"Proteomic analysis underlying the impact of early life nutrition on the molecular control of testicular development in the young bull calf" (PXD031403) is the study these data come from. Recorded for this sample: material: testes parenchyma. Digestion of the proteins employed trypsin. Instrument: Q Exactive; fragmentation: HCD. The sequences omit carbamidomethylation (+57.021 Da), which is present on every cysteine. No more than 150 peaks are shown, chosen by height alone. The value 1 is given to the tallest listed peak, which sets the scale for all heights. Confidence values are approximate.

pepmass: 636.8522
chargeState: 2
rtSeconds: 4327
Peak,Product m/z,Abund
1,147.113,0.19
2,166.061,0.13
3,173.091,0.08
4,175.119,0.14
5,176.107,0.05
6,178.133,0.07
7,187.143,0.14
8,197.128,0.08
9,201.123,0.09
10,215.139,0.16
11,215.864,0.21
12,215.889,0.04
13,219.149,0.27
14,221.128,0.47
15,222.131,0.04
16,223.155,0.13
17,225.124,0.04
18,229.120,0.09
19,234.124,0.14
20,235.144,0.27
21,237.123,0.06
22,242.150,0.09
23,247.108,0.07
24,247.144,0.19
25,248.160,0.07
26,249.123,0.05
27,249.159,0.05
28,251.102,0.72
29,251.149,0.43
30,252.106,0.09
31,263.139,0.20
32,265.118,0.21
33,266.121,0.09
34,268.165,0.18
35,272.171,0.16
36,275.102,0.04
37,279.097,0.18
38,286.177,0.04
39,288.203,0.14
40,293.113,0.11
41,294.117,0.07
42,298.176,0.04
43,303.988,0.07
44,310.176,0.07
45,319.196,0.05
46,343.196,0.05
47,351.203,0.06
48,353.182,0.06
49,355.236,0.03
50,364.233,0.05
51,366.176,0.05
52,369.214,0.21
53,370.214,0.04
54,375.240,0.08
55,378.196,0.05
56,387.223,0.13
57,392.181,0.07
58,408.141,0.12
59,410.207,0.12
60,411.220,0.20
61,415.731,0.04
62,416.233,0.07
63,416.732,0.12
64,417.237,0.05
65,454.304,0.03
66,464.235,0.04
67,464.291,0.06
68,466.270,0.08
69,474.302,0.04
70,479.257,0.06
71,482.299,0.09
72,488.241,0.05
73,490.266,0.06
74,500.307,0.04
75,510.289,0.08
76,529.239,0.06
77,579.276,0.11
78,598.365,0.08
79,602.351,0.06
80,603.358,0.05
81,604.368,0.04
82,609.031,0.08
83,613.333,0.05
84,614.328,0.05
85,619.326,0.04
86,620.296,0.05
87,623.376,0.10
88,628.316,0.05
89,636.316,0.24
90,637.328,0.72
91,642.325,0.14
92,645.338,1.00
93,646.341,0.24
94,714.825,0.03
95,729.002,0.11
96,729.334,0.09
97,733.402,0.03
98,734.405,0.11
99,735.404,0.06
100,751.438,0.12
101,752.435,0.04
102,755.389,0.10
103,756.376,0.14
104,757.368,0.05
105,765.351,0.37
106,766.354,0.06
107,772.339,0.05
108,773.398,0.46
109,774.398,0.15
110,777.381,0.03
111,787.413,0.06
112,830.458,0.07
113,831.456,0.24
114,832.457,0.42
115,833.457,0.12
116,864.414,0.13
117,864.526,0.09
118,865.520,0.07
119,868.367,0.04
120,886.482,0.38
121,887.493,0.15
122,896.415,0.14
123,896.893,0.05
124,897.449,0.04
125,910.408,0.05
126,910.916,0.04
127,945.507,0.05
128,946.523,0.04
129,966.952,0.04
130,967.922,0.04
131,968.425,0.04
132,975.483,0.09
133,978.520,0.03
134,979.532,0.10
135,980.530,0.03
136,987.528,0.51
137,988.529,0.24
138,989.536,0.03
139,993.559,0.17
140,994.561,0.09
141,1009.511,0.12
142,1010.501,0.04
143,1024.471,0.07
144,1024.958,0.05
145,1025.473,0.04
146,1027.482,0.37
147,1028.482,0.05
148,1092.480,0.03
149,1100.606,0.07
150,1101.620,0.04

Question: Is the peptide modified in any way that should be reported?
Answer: Modifications to report: none.

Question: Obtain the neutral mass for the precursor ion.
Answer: That works out to 1271.690 Da: (m/z − 1.00728) × 2.

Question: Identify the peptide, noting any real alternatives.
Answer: ATITLQPMEIR
Estimated probability: 0.99

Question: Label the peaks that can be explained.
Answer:
| m/z | ion |
|---|---|
| 173.091 | b2 |
| 175.119 | y1 |
| 268.165 | b3-H2O |
| 286.177 | b3 |
| 288.203 | y2 |
| 343.196 | int TLQ |
| 369.214 | b4-H2O |
| 370.214 | b4-H2O M+1 |
| 378.196 | y6-H2O 2+ |
| 387.223 | b4 |
| 482.299 | b5-H2O |
| 500.307 | b5 |
| 628.316 | y5-NH3 |
| 645.338 | y5 |
| 646.341 | y5 M+1 |
| 755.389 | y6-H2O |
| 756.376 | y6-NH3 |
| 773.398 | y6 |
| 774.398 | y6 M+1 |
| 886.482 | y7 |
| 887.493 | y7 M+1 |
| 987.528 | y8 |
| 988.529 | y8 M+1 |
| 989.536 | y8 M+2 |
| 1100.606 | y9 |

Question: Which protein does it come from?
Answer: Lysosomal alpha-mannosidase (MAN2B1, Q29451), residues 977 to 987.

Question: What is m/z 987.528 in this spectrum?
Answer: The ion y8 accounts for m/z 987.528: the last 8 residues (TLQPMEIR), charge 1+.

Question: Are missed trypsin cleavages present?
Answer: No missed cleavages.